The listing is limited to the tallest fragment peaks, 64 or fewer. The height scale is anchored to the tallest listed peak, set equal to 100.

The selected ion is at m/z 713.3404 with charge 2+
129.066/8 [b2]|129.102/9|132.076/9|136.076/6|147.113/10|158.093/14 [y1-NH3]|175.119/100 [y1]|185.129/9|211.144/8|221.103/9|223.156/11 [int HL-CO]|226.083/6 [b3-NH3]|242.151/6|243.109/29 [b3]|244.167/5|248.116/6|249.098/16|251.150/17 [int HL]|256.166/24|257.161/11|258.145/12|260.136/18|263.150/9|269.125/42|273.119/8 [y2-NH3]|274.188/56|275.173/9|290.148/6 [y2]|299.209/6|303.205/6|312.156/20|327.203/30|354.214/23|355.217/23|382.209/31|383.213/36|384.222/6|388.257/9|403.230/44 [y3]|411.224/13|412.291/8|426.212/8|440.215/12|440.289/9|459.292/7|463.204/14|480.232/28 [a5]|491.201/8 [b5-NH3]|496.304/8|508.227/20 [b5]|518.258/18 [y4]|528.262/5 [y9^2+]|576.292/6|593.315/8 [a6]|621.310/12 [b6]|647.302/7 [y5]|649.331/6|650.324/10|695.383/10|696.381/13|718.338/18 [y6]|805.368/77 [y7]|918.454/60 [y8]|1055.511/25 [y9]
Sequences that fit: {"GANQHLSAEDIDR": "99%"}
Modifications: none
Chemical formula: C57H92N20O23
Matched intensity: 47%
Bonds covered: 11 of 12
Protein match: Deoxyribokinase (deoK, B4F2S6)

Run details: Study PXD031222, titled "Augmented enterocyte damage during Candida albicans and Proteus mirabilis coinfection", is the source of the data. The study's record names Candida albicans and Proteus mirabilis HI4320. Recorded for this sample: strain: HI4320; medium: KBM cell culture medium; treatment: none (unconditioned medium); time: 5 h. Proteins were cut into peptides with trypsin. Mass spectrometer: Q Exactive HF.